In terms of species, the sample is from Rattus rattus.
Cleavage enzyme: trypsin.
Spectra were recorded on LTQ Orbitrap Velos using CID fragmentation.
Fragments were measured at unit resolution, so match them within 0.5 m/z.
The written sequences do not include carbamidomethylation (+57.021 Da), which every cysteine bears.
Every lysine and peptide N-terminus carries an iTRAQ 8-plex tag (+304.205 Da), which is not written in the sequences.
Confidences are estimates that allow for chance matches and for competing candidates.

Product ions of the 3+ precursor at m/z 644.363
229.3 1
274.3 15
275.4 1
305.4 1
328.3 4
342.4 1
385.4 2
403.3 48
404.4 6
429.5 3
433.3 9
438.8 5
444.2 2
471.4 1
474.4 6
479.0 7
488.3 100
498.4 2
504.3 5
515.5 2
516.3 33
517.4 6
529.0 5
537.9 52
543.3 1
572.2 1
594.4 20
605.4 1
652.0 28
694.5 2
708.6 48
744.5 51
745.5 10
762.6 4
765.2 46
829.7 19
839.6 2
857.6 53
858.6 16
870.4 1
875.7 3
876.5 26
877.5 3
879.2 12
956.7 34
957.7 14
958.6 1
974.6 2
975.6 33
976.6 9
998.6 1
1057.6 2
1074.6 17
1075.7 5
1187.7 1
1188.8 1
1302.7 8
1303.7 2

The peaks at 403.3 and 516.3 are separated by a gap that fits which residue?
Difference 113.0, in line with leucine or isoleucine (L/I) (residue mass 113.1).

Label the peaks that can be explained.
274.3 [y2], 385.4 [y3-H2O], 403.3 [y3], 404.4 [y3 isotope], 429.5 [y7++], 433.3 [b1], 438.8 [b5++], 479.0 [y8++], 488.3 [b6++], 504.3 [b2], 516.3 [y4], 517.4 [y4 isotope], 537.9 [b7++], 594.4 [b8++], 652.0 [b9++], 708.6 [b10++], 744.5 [y6], 745.5 [y6 isotope], 762.6 [b4], 765.2 [b11++], 829.7 [b12++], 857.6 [y7], 858.6 [y7 isotope], 876.5 [b5], 877.5 [b5 isotope], 879.2 [b13++], 956.7 [y8], 957.7 [y8 isotope], 975.6 [b6], 976.6 [b6 isotope], 1074.6 [b7], 1075.7 [b7 isotope], 1302.7 [b9], 1303.7 [b9 isotope]

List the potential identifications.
{"QAEENVVIDILEVR": "very high, 99%"}

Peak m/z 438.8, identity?
Ion b5++ is the peak at m/z 438.8: the first 5 residues (QAEEN), charge 2+.

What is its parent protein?
Sortilin-related VPS10 domain containing receptor 2 (Sorcs2, D3ZW09, Rattus norvegicus), residues 441 to 454.